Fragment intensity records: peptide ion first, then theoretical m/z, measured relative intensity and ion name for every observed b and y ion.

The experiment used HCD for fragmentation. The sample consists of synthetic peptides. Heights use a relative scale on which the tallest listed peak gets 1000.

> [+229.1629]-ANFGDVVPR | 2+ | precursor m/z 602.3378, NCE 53
175.119 ... 1000 [y1]
272.172 ... 835 [y2]
301.207 ... 624 [b1]
371.240 ... 94 [y3]
415.250 ... 812 [b2]
470.309 ... 341 [y4]
562.319 ... 129 [b3]
619.340 ... 153 [b4]
642.357 ... 12 [y6]
734.367 ... 800 [b5]
833.435 ... 12 [b6]

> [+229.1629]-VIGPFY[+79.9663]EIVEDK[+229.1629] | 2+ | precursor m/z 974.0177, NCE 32
329.239 ... 810 [b1]
376.276 ... 1000 [y1]
442.323 ... 900 [b2]
491.303 ... 320 [y2]
499.344 ... 380 [b3]
620.345 ... 270 [y3]
719.414 ... 230 [y4]
724.849 ... 120 [y9^2]
743.465 ... 70 [b5]
809.902 ... 50 [y11^2]
832.498 ... 140 [y5]
961.540 ... 80 [y6]
1115.538 ... 80 [b7]
1204.570 ... 50 [y7]
1228.622 ... 90 [b8]
1327.690 ... 70 [b9]
1351.638 ... 50 [y8]
1448.691 ... 170 [y9]
1456.733 ... 100 [b10]
1505.713 ... 320 [y10]
1571.760 ... 210 [b11]
1618.797 ... 190 [y11]

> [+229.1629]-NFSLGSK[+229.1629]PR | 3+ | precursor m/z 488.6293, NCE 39
175.119 ... 1000 [y1]
272.172 ... 397 [y2]
315.218 ... 48 [y3^2]
344.213 ... 460 [b1]
358.734 ... 32 [y4^2]
387.245 ... 111 [y5^2]
443.787 ... 79 [y6^2]
487.303 ... 159 [y7^2]
491.282 ... 444 [b2]
560.837 ... 206 [y8^2]
578.314 ... 603 [b3]
596.858 ... 587 [b7^2]
691.398 ... 143 [b4]
748.419 ... 111 [b5]
773.483 ... 270 [y5]
835.451 ... 79 [b6]
886.567 ... 63 [y6]
973.599 ... 79 [y7]

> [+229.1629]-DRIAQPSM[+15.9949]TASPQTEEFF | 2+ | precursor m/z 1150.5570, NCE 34
166.086 ... 170 [y1]
313.155 ... 400 [y2]
345.197 ... 380 [b1]
442.197 ... 40 [y3]
501.298 ... 190 [b2]
614.382 ... 90 [b3]
623.327 ... 160 [b9^2]
658.845 ... 190 [b10^2]
672.288 ... 140 [y5]
685.419 ... 310 [b4]
702.361 ... 370 [b11^2]
813.478 ... 1000 [b5]
814.917 ... 300 [b13^2]
865.441 ... 130 [b14^2]
897.399 ... 380 [y7]
929.962 ... 280 [b15^2]
984.431 ... 40 [y8]
994.483 ... 530 [b16^2]
997.563 ... 100 [b7]
1068.017 ... 170 [b17^2]
1144.598 ... 60 [b8]
1245.646 ... 40 [b9]
1316.683 ... 120 [b10]
1403.715 ... 330 [b11]

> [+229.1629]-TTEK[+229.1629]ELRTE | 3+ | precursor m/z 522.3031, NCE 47
148.060 ... 300 [y1]
249.108 ... 210 [y2]
331.218 ... 240 [b1]
405.209 ... 150 [y3]
432.266 ... 220 [b2]
459.787 ... 520 [b4^2]
502.801 ... 180 [y6^2]
518.293 ... 920 [y4]
524.308 ... 1000 [b5^2]
561.308 ... 480 [b3]
580.850 ... 150 [b6^2]
617.846 ... 130 [y8^2]
647.336 ... 180 [y5]

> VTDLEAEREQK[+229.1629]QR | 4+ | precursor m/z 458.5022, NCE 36
175.119 ... 130 [y1]
201.123 ... 150 [b2]
303.178 ... 20 [y2]
358.551 ... 50 [y6^3]
394.751 ... 50 [y4^2]
425.244 ... 120 [y8^3]
459.272 ... 80 [y5^2]
468.258 ... 60 [y9^3]
505.953 ... 560 [y10^3]
537.323 ... 20 [y6^2]
544.295 ... 630 [y11^3]
577.978 ... 1000 [y12^3]
637.362 ... 50 [y8^2]
701.884 ... 70 [y9^2]
758.426 ... 50 [y10^2]
815.939 ... 20 [y11^2]

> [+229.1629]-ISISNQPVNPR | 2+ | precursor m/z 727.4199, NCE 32
175.119 ... 120 [y1]
272.172 ... 190 [y2]
343.254 ... 350 [b1]
386.215 ... 60 [y3]
430.286 ... 200 [b2]
485.283 ... 40 [y4]
543.370 ... 170 [b3]
582.336 ... 240 [y5]
630.402 ... 90 [b4]
710.394 ... 90 [y6]
744.445 ... 150 [b5]
824.437 ... 100 [y7]
872.504 ... 590 [b6]
911.469 ... 370 [y8]
969.557 ... 30 [b7]
1024.553 ... 230 [y9]
1068.625 ... 210 [b8]
1111.585 ... 1000 [y10]
1182.668 ... 280 [b9]

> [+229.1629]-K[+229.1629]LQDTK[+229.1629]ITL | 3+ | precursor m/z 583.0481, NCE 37
132.102 ... 20 [y1]
233.150 ... 90 [y2]
294.218 ... 260 [b1^2]
350.760 ... 190 [b2^2]
414.789 ... 270 [b3^2]
472.302 ... 1000 [b4^2]
522.826 ... 110 [b5^2]
701.455 ... 60 [b6^2]
703.492 ... 60 [y4]
757.997 ... 20 [b7^2]
804.539 ... 230 [y5]
828.571 ... 10 [b3]
919.566 ... 80 [y6]
943.598 ... 50 [b4]
1044.645 ... 10 [b5]
1047.625 ... 50 [y7]
1160.709 ... 50 [y8]

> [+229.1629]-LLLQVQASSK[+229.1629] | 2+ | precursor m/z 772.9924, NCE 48
343.254 ... 1000 [b1]
376.276 ... 150 [y1]
456.338 ... 710 [b2]
463.308 ... 120 [y2]
550.340 ... 130 [y3]
569.422 ... 310 [b3]
621.377 ... 130 [y4]
697.481 ... 230 [b4]
749.435 ... 70 [y5]
796.549 ... 50 [b5]
848.504 ... 50 [y6]
924.608 ... 30 [b6]
976.562 ... 20 [y7]
1089.646 ... 10 [y8]